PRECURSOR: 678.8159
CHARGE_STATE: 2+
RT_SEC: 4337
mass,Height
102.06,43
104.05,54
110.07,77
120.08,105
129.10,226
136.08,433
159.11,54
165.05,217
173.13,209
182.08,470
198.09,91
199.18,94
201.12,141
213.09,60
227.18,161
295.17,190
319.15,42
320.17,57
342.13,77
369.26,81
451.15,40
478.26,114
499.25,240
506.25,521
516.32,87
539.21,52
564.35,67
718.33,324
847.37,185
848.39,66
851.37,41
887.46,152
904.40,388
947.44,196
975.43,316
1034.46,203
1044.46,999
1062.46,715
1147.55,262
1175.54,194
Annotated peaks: b_9-H2O = 1044.46 | b_9 = 1062.46 | b_3 = 506.25 | y_1 = 182.08 | imm Y = 136.08 | b_7 = 904.40 | b_5 = 718.33 | b_8 = 975.43 | a_10 = 1147.55 | int(SL-CO) = 173.13 | a_8 = 947.44 | b_10 = 1175.54 | y_2 = 295.17 | b_6 = 847.37 | int(SL) = 201.12 | a_3 = 478.26 | int(PDE) = 342.13 | int(PD) = 213.09 | b_2 = 320.17 | imm E = 102.06 | y_8 = 851.37
Peptide: RYWPDEGASLY
ID confidence: 99%
Mods: none; Theoretical neutral mass: 1355.6146 Da; Mass error: +1.9 ppm; Explained intensity: 74%; Protein: Receptor-type tyrosine-protein phosphatase-like N (PTPRN, Q16849); Residues: 822-832; Measured neutral mass: 1355.617 Da

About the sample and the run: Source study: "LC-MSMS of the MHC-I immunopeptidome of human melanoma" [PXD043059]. In terms of species, the sample is from Homo sapiens. Enzyme: none (no digestion step). The instrument used was orbitrap.